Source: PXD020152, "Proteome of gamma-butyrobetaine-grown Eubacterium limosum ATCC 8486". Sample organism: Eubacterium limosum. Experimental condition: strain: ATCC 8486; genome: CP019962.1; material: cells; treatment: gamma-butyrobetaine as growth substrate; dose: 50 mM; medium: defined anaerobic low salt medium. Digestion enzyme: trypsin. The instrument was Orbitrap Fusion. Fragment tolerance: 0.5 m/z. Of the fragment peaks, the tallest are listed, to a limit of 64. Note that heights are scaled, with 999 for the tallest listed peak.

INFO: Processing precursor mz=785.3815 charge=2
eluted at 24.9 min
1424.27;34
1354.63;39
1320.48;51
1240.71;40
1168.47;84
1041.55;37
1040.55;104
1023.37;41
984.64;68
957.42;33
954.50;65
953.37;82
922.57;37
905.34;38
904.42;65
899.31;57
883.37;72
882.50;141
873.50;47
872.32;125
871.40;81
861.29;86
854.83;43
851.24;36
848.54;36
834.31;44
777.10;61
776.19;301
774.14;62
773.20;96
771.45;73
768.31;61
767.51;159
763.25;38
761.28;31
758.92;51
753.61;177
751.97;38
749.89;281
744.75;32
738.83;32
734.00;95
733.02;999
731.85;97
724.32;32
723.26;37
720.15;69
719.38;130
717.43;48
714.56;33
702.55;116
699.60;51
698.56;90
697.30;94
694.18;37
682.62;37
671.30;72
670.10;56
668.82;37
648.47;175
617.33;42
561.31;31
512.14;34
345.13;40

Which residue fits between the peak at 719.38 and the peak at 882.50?
The match is tyrosine (Y): gap 163.12, residue mass 163.06.

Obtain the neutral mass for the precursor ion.
1568.748 Da; that is (m/z − 1.00728) times 2.

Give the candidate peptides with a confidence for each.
{"NTDAQSAYATTTLGR": "99%"}

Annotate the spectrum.
m/z 776.19: precursor-H2O^2+
m/z 648.47: y6
m/z 882.50: y8
m/z 719.38: y7
m/z 1040.55: y10
m/z 1168.47: y11
m/z 953.37: y9
m/z 883.37: y8 iso1
m/z 671.30: b7-NH3
m/z 904.42: b9-H2O
m/z 1320.48: b13-H2O
m/z 834.31: b8-NH3
m/z 617.33: b6
m/z 1023.37: b10
m/z 345.13: y3
m/z 1354.63: y13
m/z 1041.55: y10 iso1
m/z 922.57: b9
m/z 851.24: b8
m/z 512.14: b5-H2O

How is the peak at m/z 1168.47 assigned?
m/z 1168.47: y11, the last 11 residues (QSAYATTTLGR), charge 1+.

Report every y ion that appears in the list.
y3, y6, y7, y8, y9, y10, y11 and y13.

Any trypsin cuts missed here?
None.